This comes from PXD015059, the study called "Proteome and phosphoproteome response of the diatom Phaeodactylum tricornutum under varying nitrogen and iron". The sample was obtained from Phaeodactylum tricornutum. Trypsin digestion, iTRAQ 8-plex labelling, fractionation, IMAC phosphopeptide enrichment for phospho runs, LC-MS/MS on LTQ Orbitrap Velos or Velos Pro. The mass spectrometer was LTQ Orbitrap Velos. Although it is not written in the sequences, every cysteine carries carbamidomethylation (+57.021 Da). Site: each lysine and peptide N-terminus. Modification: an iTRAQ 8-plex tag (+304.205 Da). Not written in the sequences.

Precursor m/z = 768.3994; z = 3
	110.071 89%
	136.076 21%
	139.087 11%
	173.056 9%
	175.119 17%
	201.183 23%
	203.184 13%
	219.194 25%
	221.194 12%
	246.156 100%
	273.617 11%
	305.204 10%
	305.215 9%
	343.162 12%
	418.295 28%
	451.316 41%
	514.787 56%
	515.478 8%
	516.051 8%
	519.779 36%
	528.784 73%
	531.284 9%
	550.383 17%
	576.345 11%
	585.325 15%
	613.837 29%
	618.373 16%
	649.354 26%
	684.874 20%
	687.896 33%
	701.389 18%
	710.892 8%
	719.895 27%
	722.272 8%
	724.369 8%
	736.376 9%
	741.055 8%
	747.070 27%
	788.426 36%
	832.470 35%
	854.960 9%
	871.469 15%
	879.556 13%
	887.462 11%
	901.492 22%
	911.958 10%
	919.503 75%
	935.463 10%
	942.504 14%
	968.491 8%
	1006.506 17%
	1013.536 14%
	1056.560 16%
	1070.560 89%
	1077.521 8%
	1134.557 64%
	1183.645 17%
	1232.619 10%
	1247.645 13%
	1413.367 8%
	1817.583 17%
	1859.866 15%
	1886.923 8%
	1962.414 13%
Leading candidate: IAEVDSHIGAAM[+15.9949]SGLVADAR [99%]
Modified residues: oxidation on M12 | Molecular formula: C90[13C]7H163N28[15N]O33S | Precursor error: -5.7 ppm | Explained intensity: 66% | Bond coverage: 14 of 19 | Measured neutral mass: 2302.176 Da
What each peak is:
	110.071 89% (imm H)
	136.076 21% (?)
	139.087 11% (?)
	173.056 9% (?)
	175.119 17% (y1)
	201.183 23% (?)
	203.184 13% (?)
	219.194 25% (?)
	221.194 12% (?)
	246.156 100% (y2)
	273.617 11% (?)
	305.204 10% (?)
	305.215 9% (cleaved tag)
	343.162 12% (?)
	418.295 28% (b1)
	451.316 41% (?)
	514.787 56% (?)
	515.478 8% (?)
	516.051 8% (?)
	519.779 36% (b7-H2O^2+)
	528.784 73% (b7^2+)
	531.284 9% (y5)
	550.383 17% (?)
	576.345 11% (?)
	585.325 15% (b8^2+)
	613.837 29% (b9^2+)
	618.373 16% (b3)
	649.354 26% (b10^2+)
	684.874 20% (b11^2+)
	687.896 33% (?)
	701.389 18% (y7)
	710.892 8% (?)
	719.895 27% (?)
	722.272 8% (?)
	724.369 8% (?)
	736.376 9% (y15^2+)
	741.055 8% (?)
	747.070 27% (prec-CH4SO^3+)
	788.426 36% (y8)
	832.470 35% (b5)
	854.960 9% (?)
	871.469 15% (y9-CH4SO)
	879.556 13% (?)
	887.462 11% (?)
	901.492 22% (b6-H2O)
	911.958 10% (?)
	919.503 75% (b6)
	935.463 10% (y9)
	942.504 14% (y10-CH4SO)
	968.491 8% (?)
	1006.506 17% (y10)
	1013.536 14% (y11-CH4SO)
	1056.560 16% (b7)
	1070.560 89% (y12-CH4SO)
	1077.521 8% (y11)
	1134.557 64% (y12)
	1183.645 17% (y13-CH4SO)
	1232.619 10% (?)
	1247.645 13% (y13)
	1413.367 8% (?)
	1817.583 17% (?)
	1859.866 15% (?)
	1886.923 8% (?)
	1962.414 13% (?)